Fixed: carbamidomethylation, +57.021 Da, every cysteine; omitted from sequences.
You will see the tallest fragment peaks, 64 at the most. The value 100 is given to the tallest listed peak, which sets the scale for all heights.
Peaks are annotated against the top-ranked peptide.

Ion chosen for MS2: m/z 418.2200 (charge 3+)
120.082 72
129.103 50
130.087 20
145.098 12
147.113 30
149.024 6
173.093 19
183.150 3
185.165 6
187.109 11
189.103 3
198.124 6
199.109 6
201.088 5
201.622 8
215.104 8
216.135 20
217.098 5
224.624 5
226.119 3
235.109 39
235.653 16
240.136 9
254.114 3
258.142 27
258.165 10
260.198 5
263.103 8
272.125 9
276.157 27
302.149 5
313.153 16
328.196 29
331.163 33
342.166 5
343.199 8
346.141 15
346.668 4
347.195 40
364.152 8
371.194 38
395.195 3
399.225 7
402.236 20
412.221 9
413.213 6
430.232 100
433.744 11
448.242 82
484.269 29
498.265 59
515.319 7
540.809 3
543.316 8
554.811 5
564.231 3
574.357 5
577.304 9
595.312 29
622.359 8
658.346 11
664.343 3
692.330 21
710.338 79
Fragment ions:
mz,ion
147.113,y_1 +K
276.157,y_2 +E
347.195,y_3 +A
448.242,y_4 +T
224.624,y_4++
595.312,y_5 +F
710.338,y_6 +N[+0.9840]
216.135,b_2 +SK
331.163,b_3 +D
430.232,b_4 +V
543.316,b_5 +I
658.346,b_6 +N[+0.9840]
129.103,y_1-H2O
130.087,y_1-NH3
577.304,y_5-H2O
692.330,y_6-H2O
346.668,y_6-H2O++
198.124,b_2-H2O
199.109,b_2-NH3
313.153,b_3-H2O
402.236,a_4
515.319,a_5
145.098,int(TA-CO)
173.093,int(TA)
187.109,int(DV-CO)
201.088,int(AE)
215.104,int(DV)
235.109,int(N[+0.9840]F-CO)
263.103,int(N[+0.9840]F)
343.199,int(KDV)
346.141,int(N[+0.9840]FT-H2O)
364.152,int(N[+0.9840]FT)
120.082,F immonium
Match: SKDVIN[+0.9840]FTAEK
P(correct): 0.99
Mods: deamidation on N6
Calculated monoisotopic mass: 1251.6347 Da
Share of listed intensity explained: 71%
Bond coverage: 9 of 10
Source protein: Molybdopterin synthase catalytic subunit (MOCS2, O96007)

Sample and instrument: Organism of origin: Homo sapiens. Proteins were proteolysed with trypsin. Fragmentation type: HCD.